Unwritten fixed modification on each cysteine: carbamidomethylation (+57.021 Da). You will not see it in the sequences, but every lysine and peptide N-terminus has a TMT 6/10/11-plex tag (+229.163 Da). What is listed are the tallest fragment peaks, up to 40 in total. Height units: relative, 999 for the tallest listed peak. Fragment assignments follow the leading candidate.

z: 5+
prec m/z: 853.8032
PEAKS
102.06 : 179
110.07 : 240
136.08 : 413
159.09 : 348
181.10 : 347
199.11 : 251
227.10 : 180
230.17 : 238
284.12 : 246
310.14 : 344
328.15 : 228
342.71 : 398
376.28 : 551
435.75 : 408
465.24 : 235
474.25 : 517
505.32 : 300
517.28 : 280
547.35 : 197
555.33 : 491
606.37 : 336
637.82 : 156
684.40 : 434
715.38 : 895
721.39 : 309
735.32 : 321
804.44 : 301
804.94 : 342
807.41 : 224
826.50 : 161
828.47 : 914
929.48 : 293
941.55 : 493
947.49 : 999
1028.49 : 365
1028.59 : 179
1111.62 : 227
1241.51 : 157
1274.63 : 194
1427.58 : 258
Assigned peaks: {"947.49": "y6+", "828.47": "b5+", "715.38": "b4+", "376.28": "y1+", "474.25": "y6++", "941.55": "b6+", "136.08": "immonium Y", "181.10": "int(PT-H2O)", "310.14": "int(EPT-H2O)", "606.37": "y3+", "721.39": "y4+", "505.32": "y2+", "929.48": "y6-H2O+", "199.11": "int(PT)", "284.12": "int(PGE)", "230.17": "intact tag", "465.24": "y6-H2O++", "328.15": "int(EPT)", "1111.62": "b8-H2O+", "1274.63": "y9+", "227.10": "int(EP)", "102.06": "immonium E", "1028.59": "b7+", "637.82": "y9++"}
Potential peptides:
* QLEDILSTYCVDNNQGGPGEEGAQGEPTEPEDTEK (0.90)
Mods: only the fixed ones; Mass error: +3.6 ppm; Matched intensity: 65%; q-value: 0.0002; Observed mass: 4263.980 Da; Residues the ladder does not order: Q1-D4, T8-E26, P27-E29, P30-E31

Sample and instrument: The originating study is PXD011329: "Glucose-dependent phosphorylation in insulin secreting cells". The sample analysed here came from Rattus norvegicus. The sample: strain: INS-1E; material: cell lysate; medium: Krebs-Ringer bicarbonate HEPES buffer; extract: TiO2 phosphopeptide-enriched; multiplexed conditions: high glucose 16.7 mM and low glucose 2.5 mM at 5, 30 and 60 min. The digest was prepared with trypsin. Instrument | LTQ Orbitrap Elite.